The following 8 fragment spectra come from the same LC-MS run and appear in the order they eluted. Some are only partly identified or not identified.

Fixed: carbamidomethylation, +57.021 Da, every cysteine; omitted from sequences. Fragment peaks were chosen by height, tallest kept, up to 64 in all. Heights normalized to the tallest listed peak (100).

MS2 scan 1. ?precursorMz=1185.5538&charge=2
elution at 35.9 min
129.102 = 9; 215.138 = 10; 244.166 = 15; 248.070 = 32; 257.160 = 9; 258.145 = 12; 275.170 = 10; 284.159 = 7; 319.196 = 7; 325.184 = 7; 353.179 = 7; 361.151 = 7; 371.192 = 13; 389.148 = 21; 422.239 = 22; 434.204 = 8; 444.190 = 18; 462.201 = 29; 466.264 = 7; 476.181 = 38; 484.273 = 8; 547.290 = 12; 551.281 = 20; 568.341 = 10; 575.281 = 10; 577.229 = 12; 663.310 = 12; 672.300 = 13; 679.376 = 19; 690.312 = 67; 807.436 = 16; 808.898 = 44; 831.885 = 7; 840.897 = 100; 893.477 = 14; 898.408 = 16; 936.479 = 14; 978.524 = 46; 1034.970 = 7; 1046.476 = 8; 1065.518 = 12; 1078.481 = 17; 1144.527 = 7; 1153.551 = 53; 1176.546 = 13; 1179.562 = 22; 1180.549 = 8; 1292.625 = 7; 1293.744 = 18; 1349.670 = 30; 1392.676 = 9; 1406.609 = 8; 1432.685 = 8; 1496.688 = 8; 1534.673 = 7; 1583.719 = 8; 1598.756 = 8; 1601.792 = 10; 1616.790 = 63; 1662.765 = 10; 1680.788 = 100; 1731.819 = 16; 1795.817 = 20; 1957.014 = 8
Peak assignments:
y2: 275.170
y3: 422.239
y4: 551.281
y5: 679.376
y6: 807.436
y7: 936.479
y8: 1065.518
y9: 1179.562
y11: 1349.670
y12: 1496.688
y13: 1583.719
y14: 1680.788
y14++: 840.897
y15: 1795.817
y15++: 898.408
y17++: 1034.970
y18++: 1078.481
b2: 215.138
b4: 462.201
b5: 575.281
b6: 690.312
y1-H2O: 129.102
y2-H2O: 257.160
y2-NH3: 258.145
y14-CH4SO: 1616.790
y14-H2O: 1662.765
y14-CH4SO++: 808.898
y14-H2O++: 831.885
y15-CH4SO: 1731.819
b3-H2O: 284.159
b4-H2O: 444.190
b6-H2O: 672.300
a4: 434.204
a5: 547.290
prec-CH4SO++: 1153.551
prec-H2O++: 1176.546
int. SC: 248.070
int. SCI: 361.151
int. CID: 389.148
int. SCID: 476.181
Possible peptides:
  LTSCIDPSM(ox)GLNEEQKEFQK - high

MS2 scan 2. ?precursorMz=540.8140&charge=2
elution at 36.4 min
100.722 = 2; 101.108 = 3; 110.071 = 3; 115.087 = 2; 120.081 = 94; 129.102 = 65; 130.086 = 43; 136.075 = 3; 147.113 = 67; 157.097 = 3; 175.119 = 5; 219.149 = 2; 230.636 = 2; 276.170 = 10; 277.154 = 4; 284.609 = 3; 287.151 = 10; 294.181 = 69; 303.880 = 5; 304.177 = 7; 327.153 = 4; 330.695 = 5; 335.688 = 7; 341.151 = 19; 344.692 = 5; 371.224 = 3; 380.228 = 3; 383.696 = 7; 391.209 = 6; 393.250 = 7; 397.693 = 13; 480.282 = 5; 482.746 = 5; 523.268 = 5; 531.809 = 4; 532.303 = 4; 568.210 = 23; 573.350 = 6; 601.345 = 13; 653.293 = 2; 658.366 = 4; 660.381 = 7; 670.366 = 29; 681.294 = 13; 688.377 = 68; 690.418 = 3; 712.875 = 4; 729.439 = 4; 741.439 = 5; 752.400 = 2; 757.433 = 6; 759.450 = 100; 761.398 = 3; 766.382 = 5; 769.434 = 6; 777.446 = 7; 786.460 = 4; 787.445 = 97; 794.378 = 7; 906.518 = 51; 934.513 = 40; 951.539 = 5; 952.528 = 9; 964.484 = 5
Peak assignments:
y1: 147.113
y2: 294.181
y3: 393.250
y4: 480.282
y6: 690.418
y7: 777.446
b2: 304.177
b3: 391.209
b5: 601.345
b6: 688.377
b6++: 344.692
b7: 787.445
b8: 934.513
y1-H2O: 129.102
y1-NH3: 130.086
y2-H2O: 276.170
y2-NH3: 277.154
y7-H2O++: 380.228
b2-NH3: 287.151
b6-H2O: 670.366
b6-H2O++: 335.688
b7-H2O: 769.434
a5: 573.350
a6: 660.381
a7: 759.450
a8: 906.518
prec-H2O++: 531.809
prec-NH3++: 532.303
imm K: 101.108
imm F: 120.081
Possible peptides:
  FRSPLSVFK - high

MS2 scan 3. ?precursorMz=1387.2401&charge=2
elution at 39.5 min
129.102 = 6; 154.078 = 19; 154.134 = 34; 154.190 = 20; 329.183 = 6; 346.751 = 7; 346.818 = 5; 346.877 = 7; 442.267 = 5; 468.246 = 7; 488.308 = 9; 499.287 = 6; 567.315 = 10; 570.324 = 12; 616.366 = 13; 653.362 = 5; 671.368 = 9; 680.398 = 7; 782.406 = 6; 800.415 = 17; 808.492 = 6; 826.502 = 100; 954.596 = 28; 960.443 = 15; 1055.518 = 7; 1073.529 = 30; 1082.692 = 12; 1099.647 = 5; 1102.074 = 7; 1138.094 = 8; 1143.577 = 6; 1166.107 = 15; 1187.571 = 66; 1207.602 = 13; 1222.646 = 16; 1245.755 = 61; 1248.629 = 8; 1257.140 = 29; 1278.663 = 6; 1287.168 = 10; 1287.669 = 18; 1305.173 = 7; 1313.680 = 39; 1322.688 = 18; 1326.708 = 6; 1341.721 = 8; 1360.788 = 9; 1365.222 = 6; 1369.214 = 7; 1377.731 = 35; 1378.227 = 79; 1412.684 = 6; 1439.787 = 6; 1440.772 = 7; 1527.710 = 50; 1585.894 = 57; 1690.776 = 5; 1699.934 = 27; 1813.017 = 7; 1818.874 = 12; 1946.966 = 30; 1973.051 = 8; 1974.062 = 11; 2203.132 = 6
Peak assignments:
y4: 488.308
y5: 616.366
y7: 826.502
y8: 954.596
y9: 1082.692
y10: 1245.755
y11: 1360.788
y13: 1585.894
y14: 1699.934
y15: 1813.017
y16: 1973.051
y18: 2203.132
y18++: 1102.074
y20++: 1166.107
y21++: 1222.646
y22++: 1287.168
b3: 329.183
b4: 442.267
b5: 499.287
b6: 570.324
b7: 671.368
b8: 800.415
b9: 960.443
b10: 1073.529
b11: 1187.571
b13: 1412.684
b14: 1527.710
b15: 1690.776
b16: 1818.874
b17: 1946.966
b21++: 1207.602
b22++: 1257.140
b23++: 1313.680
y1-H2O: 129.102
y7-H2O: 808.492
y22-NH3++: 1278.663
b7-H2O: 653.362
b8-H2O: 782.406
b10-H2O: 1055.518
b22-NH3++: 1248.629
b23-NH3++: 1305.173
prec-H2O++: 1377.731
prec-NH3++: 1378.227
int. PIQE: 468.246
int. PIQEV: 567.315
int. PIQEVL: 680.398
y22++ iso1: 1287.669
y16 iso1: 1974.062
Possible peptides:
  AKELGATECINPQDYKKPIQEVLK with an M+1 precursor - high

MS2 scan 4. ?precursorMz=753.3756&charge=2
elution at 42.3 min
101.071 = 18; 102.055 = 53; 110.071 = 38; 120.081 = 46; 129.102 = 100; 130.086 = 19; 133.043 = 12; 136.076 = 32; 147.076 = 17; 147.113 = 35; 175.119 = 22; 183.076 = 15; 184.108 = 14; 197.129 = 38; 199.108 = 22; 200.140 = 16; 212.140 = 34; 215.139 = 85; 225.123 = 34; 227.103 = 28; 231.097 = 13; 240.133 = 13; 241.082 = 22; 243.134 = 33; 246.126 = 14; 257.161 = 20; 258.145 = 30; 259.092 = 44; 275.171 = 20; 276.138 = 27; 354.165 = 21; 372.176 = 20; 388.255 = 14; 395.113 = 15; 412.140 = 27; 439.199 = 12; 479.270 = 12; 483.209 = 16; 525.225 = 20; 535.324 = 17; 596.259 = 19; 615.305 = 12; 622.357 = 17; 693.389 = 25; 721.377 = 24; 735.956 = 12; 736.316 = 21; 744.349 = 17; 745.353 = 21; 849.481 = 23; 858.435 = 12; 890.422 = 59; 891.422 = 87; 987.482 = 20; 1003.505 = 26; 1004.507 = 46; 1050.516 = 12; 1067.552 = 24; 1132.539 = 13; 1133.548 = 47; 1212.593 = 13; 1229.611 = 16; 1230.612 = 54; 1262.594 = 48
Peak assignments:
y1: 147.113
y2: 275.171
y3: 388.255
y4: 535.324
y5: 622.357
y6: 693.389
y8: 849.481
y9: 1067.552
y10: 1230.612
b2: 276.138
b3: 439.199
y1-H2O: 129.102
y1-NH3: 130.086
y2-H2O: 257.161
y2-NH3: 258.145
y9-NH3: 1050.516
y10-H2O: 1212.593
b2-CH4SO: 212.140
prec-CH4SO++: 721.377
imm Q: 101.071
imm F: 120.081
imm Y: 136.076
Possible peptides:
  M(ox)KYW(diox)GVASFLQK - fairly high

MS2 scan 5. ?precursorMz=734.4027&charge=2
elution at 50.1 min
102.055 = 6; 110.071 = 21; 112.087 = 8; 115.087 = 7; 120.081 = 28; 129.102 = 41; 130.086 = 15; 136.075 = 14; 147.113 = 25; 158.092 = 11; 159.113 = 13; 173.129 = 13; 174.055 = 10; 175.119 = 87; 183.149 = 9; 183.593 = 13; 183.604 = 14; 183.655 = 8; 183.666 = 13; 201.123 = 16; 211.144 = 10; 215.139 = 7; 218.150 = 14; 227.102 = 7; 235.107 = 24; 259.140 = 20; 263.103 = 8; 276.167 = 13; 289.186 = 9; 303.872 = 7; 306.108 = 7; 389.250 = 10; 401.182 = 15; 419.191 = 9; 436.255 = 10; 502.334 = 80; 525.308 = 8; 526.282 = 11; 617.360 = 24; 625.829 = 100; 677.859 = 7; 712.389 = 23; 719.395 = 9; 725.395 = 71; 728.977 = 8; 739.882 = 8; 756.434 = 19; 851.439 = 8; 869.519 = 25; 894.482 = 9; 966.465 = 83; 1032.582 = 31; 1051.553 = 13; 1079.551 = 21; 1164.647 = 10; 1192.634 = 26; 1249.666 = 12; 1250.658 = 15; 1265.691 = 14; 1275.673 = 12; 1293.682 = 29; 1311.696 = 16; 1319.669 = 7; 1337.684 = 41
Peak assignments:
y1: 175.119
y2: 276.167
y3: 389.250
y4: 502.334
y5: 617.360
y8++: 525.308
y10++: 677.859
b2: 201.123
b3: 419.191
b6: 851.439
b7: 966.465
b8: 1079.551
b9: 1192.634
b10: 1293.682
y1-NH3: 158.092
y2-NH3: 259.140
y6-NH3: 756.434
y7-NH3: 869.519
y8-NH3: 1032.582
y9-H2O: 1249.666
y9-NH3: 1250.658
y9-NH3++: 625.829
y10-NH3: 1337.684
b3-H2O: 401.182
b10-H2O: 1275.673
a2: 173.129
a8: 1051.553
a9: 1164.647
a10: 1265.691
prec-H2O++: 725.395
int. IT: 215.139
int. SW(diox): 306.108
imm R-NH3: 112.087
imm Y: 136.075
Possible peptides:
  ISW(diox)YLRDIITR - fairly high

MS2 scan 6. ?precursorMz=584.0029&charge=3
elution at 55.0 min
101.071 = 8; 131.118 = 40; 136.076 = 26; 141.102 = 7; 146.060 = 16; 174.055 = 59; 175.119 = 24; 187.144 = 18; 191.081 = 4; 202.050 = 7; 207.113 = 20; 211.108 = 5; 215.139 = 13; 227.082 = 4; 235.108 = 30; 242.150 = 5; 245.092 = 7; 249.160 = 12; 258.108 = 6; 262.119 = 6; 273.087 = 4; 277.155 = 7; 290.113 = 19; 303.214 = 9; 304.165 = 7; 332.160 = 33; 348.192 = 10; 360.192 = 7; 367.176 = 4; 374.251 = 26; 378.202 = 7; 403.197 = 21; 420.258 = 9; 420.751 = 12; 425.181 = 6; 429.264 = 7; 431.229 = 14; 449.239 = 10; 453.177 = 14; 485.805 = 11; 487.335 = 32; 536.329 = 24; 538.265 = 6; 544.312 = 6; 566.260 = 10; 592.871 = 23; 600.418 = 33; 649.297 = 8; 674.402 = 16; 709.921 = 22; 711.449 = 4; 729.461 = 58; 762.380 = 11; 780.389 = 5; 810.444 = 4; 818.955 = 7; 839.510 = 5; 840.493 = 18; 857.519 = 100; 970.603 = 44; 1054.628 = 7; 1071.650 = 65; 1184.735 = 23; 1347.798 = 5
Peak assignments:
y1: 175.119
y2: 303.214
y3: 374.251
y4: 487.335
y5: 600.418
y6: 729.461
y7: 857.519
y7++: 429.264
y8: 970.603
y8++: 485.805
y9: 1071.650
y9++: 536.329
y10: 1184.735
y10++: 592.871
y11: 1347.798
y11++: 674.402
y12++: 709.921
y13++: 818.955
b2: 332.160
b3: 403.197
b4: 566.260
b6: 780.389
y6-H2O: 711.449
y7-H2O: 839.510
y7-NH3: 840.493
y7-H2O++: 420.258
y7-NH3++: 420.751
y9-NH3: 1054.628
y13-NH3++: 810.444
b6-H2O: 762.380
a2: 304.165
a4: 538.265
int. LT-CO: 187.144
int. AY-CO: 207.113
int. LT: 215.139
int. AY: 235.108
int. IQ: 242.150
int. YL-CO: 249.160
int. QE: 258.108
int. W(diox)A-CO: 262.119
int. YL: 277.155
int. W(diox)A: 290.113
int. AYL: 348.192
int. YLT-H2O: 360.192
int. YLT: 378.202
int. AYLT: 449.239
int. W(diox)AY: 453.177
imm Q: 101.071
imm Y: 136.076
Possible peptides:
  LW(diox)AYLTIQELLAKR - fairly high

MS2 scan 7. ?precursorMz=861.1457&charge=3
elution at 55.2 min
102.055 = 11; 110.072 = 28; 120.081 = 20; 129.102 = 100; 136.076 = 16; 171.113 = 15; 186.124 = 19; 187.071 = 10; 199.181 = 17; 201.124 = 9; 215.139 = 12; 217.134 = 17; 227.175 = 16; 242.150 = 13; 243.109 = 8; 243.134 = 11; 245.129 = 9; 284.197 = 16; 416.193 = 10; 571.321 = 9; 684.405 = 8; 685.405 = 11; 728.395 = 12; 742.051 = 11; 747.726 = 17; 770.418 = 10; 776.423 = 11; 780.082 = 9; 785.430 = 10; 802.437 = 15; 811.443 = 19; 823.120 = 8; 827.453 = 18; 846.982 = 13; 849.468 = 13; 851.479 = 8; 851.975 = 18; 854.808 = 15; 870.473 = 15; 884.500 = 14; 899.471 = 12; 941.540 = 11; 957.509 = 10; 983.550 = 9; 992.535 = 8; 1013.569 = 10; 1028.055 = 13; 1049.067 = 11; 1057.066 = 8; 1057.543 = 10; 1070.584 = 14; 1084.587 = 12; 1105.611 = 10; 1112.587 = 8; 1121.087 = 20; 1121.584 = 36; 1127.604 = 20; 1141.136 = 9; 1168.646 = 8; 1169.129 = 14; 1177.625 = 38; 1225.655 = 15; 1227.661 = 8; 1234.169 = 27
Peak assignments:
y4++: 245.129
y15++: 884.500
y20++: 1177.625
y21++: 1234.169
y21+++: 823.120
b2: 227.175
b10: 1168.646
y14-NH3++: 811.443
y17-NH3++: 983.550
y20-NH3++: 1169.129
y21-NH3++: 1225.655
a2: 199.181
prec-H2O+++: 854.808
imm E: 102.055
Possible peptides:
  LLNQEKSELLVEQGRLQLQADR with an M+1 precursor - low

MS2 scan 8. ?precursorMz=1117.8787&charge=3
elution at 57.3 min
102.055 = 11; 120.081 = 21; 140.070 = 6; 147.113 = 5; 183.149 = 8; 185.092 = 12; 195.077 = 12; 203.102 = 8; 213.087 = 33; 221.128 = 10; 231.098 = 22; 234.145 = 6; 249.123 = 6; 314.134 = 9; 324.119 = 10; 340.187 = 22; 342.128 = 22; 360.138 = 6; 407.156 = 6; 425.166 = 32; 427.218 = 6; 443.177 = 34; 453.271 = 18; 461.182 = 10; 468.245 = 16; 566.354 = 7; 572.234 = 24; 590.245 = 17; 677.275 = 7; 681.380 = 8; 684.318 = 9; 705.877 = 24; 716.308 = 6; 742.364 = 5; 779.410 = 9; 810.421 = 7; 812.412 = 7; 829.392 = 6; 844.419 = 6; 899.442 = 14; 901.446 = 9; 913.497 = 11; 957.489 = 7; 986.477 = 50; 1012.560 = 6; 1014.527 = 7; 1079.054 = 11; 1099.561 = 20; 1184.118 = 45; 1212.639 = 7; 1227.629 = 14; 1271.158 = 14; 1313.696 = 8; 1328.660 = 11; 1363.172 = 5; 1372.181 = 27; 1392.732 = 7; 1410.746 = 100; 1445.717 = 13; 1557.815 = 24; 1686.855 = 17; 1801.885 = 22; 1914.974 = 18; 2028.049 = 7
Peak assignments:
y1: 147.113
y2: 234.145
y4: 468.245
y6: 684.318
y7: 812.412
y8: 899.442
y9: 986.477
y10: 1099.561
y11: 1212.639
y12: 1313.696
y13: 1410.746
y13++: 705.877
y14: 1557.815
y14++: 779.410
y15: 1686.855
y16: 1801.885
y16++: 901.446
y17: 1914.974
y18: 2028.049
y18++: 1014.527
y19++: 1079.054
y21++: 1184.118
y22++: 1227.629
y23++: 1271.158
y24++: 1328.660
y25++: 1372.181
y26++: 1445.717
b2: 231.098
b3: 360.138
b4: 461.182
y13-H2O: 1392.732
y25-H2O++: 1363.172
b2-H2O: 213.087
b3-H2O: 342.128
b4-H2O: 443.177
b5-H2O: 590.245
b6-H2O: 677.275
a1: 102.055
a2: 203.102
int. SP: 185.092
int. TF-CO: 221.128
int. TF: 249.123
int. PIE: 340.187
int. SPIE: 427.218
int. PIEI: 453.271
int. PIEII: 566.354
int. PIEIID: 681.380
imm F: 120.081
Possible peptides:
  ETETFSDSSPIEIIDEFPTLISSKTDSFSK with an M+1 precursor - high

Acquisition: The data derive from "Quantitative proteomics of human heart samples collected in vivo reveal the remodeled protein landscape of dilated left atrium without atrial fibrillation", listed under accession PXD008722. In terms of species, the sample is from Homo sapiens. Experimental condition: material: right atrium biopsy; clinical group: mitral valve regurgitation; fraction: 7. The peptides result from digestion with trypsin. Peptides were fragmented with HCD and the spectra were recorded on Q Exactive.